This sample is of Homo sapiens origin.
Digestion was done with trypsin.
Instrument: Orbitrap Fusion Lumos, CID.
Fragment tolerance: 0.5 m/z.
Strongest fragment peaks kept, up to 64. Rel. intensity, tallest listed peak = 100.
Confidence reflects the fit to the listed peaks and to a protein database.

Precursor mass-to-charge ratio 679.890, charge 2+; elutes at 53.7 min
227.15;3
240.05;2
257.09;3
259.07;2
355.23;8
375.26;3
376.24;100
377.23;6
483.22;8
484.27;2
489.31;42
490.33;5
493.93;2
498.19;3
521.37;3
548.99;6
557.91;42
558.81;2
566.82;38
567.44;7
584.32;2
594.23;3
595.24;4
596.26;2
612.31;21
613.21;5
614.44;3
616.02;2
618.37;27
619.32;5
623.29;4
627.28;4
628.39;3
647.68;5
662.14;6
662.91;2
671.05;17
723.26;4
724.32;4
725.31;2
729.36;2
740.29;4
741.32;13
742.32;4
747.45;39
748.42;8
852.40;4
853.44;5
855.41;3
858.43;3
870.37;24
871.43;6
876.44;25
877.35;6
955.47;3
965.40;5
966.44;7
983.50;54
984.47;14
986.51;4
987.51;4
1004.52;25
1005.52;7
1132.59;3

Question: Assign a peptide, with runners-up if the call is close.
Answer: LLQQEEEIK[+229.1629], very high

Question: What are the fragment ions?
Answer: 376.24: y1; 983.50: b8; 489.31: y2; 557.91: y7-H2O²⁺; 747.45: y4; 566.82: y7²⁺; 618.37: y3; 876.44: y5; 1004.52: y6; 870.37: b7; 612.31: b5; 671.05: prec-H2O²⁺; 984.47: b8 M+1; 741.32: b6; 748.42: y4 M+1; 355.23: b3; 483.22: b4; 1005.52: y6 M+1; 966.44: b8-NH3; 377.23: y1 M+1; 877.35: y5 M+1; 871.43: b7 M+1; 853.44: b7-NH3; 490.33: y2 M+1; 619.32: y3 M+1; 613.21: b5 M+1; 965.40: b8-H2O; 724.32: b6-NH3; 986.51: y6-H2O; 595.24: b5-NH3; 852.40: b7-H2O; 623.29: y8²⁺; 742.32: b6 M+1; 723.26: b6-H2O; 594.23: b5-H2O; 858.43: y5-H2O; 955.47: a8; 1132.59: y7; 227.15: b2; 725.31: b6-NH3 M+1; 484.27: b4 M+1; 584.32: a5; 729.36: y4-H2O

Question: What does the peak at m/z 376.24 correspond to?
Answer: Ion: y1. m/z: 376.24. Corresponds to the last residue (K), charge 1+.

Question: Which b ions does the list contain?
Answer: b2, b3, b4, b5, b6, b7 and b8.